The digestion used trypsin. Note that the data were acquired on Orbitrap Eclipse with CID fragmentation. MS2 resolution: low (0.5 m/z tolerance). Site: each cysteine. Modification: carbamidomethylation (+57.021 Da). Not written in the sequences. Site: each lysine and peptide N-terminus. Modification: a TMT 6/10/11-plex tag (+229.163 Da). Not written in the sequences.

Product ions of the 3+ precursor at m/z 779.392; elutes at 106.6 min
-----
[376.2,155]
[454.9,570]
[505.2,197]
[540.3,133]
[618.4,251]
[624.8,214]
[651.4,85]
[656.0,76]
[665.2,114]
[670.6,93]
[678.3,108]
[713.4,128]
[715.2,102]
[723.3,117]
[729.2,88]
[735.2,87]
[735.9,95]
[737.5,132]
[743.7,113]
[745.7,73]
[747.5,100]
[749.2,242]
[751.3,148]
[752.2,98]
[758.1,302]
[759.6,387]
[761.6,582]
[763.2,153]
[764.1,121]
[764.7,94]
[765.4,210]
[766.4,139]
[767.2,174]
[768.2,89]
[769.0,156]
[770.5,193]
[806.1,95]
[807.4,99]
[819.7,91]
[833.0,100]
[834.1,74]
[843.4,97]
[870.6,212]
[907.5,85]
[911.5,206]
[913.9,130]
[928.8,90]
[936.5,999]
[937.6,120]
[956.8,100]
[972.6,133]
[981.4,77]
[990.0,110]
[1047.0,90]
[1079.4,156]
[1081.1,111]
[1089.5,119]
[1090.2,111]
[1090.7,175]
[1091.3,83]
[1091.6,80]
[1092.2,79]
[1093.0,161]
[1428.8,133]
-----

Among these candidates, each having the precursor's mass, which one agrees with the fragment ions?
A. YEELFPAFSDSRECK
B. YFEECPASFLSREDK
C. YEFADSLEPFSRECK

YEELFPAFSDSRECK, choice A. Matched b and y ions stand at 13 for A, 5 for B and 8 for C.

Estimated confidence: very strong, 99%
Fragment assignments: 376.2 [y1+]; 454.9 [y5++]; 713.4 [y10++]; 843.4 [y12++]; 651.4 [b3+]; 911.5 [b5+]; 1079.4 [b7+]; 540.3 [b7++]; 1428.8 [b10+]; 715.2 [b10++]; 758.1 [b11++]; 981.4 [b14++]; 656.0 [y9-H2O++]; 665.2 [y3+ or y9++]